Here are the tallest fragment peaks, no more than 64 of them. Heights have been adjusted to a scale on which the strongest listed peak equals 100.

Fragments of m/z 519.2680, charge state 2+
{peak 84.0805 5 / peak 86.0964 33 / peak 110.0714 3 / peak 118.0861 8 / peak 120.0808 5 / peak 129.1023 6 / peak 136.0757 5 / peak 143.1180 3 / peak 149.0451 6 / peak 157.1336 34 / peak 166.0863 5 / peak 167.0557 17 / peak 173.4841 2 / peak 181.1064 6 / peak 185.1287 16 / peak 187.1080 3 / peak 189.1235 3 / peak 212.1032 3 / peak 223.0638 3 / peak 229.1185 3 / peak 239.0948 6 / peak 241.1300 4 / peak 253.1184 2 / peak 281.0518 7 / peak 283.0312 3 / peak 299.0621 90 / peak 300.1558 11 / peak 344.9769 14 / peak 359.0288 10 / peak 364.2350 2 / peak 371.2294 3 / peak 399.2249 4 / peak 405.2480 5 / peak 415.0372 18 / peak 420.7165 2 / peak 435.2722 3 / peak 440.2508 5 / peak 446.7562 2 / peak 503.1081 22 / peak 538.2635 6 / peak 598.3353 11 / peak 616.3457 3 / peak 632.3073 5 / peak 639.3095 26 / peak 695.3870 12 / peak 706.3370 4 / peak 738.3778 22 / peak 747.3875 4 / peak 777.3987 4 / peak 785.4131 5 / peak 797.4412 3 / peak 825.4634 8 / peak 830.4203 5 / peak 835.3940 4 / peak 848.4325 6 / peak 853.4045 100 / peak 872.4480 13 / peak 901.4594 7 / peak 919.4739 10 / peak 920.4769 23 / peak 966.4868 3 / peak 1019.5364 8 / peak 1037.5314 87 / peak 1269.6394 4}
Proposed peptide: ALDVTRESF (0.99)
Molecular formula: C45H72N12O16; Theoretical neutral mass: 1036.5189 Da; Matched intensity: 49%; Cleavages seen: 7 of 8; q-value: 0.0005; Organism: Homo sapiens; Neutral mass: 1036.521 Da; Stretches of unproven order: R6-E7
Identified fragments:
- 166.0863: y_1
- 253.1184: y_2
- 538.2635: y_4
- 639.3095: y_5
- 738.3778: y_6
- 853.4045: y_7
- 966.4868: y_8
- 185.1287: b_2
- 300.1558: b_3
- 399.2249: b_4
- 785.4131: b_7
- 872.4480: b_8
- 835.3940: y_7-H2O
- 157.1336: a_2
- 371.2294: a_4
- 1037.5314: prec
- 86.0964: L/I immonium
- 120.0808: F immonium

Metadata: Sample: Homo sapiens. Sample conditions: run type: fraction series; strain: SK-N-MC expressing HLA-A*02:01; material: cells; health: Ewing sarcoma; treatment: untreated; extract: HLA class I peptides (bb7.2 immunoprecipitation); fraction: 8. Digestion protocol: none (no protease). What were the spectra measured on? Orbitrap Fusion.